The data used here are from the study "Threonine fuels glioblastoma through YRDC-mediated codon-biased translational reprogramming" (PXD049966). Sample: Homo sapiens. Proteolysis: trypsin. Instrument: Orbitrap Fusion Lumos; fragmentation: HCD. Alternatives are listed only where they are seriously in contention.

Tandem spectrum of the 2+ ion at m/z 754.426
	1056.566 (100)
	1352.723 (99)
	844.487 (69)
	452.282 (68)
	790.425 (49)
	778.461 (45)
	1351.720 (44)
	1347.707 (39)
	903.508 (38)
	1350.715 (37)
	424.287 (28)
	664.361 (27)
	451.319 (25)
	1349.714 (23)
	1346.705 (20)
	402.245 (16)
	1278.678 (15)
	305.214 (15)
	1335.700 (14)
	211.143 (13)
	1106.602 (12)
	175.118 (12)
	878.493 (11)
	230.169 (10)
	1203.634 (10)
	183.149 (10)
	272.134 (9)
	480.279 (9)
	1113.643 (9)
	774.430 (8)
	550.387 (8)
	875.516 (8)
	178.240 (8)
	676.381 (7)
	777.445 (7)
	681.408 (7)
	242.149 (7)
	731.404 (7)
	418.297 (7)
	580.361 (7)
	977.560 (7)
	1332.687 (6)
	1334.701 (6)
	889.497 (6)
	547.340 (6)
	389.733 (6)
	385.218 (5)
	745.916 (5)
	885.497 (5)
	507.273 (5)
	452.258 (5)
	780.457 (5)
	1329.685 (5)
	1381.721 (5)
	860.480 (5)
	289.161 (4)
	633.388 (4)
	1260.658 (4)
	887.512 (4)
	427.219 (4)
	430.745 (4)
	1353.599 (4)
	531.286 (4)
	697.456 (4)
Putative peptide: (tmtpro)-FPDLTVELNR - confident, 99%
Formula: C62[13C]7H111N15[15N]2O20
Calculated mass: 1506.8367 Da
Share of listed intensity explained: 39%
Cleavages seen: 8 of 9
Source protein: DNA mismatch repair protein Msh6 (MSH6, P52701)
Protein's organism: Homo sapiens
Residues the ladder does not order: P2-D3
Fragment matches:
m/z 175.118: y1
m/z 289.161: y2
m/z 402.245: y3
m/z 531.286: y4
m/z 731.404: y6
m/z 844.487: y7
m/z 1056.566: y9
m/z 452.282: b1
m/z 664.361: b3
m/z 777.445: b4
m/z 878.493: b5
m/z 977.560: b6
m/z 1106.602: b7
m/z 272.134: y2-NH3
m/z 385.218: y3-NH3
m/z 860.480: b5-H2O
m/z 424.287: a1
m/z 745.916: precursor-NH3++
m/z 427.219: int. PDLT
m/z 305.214: whole tag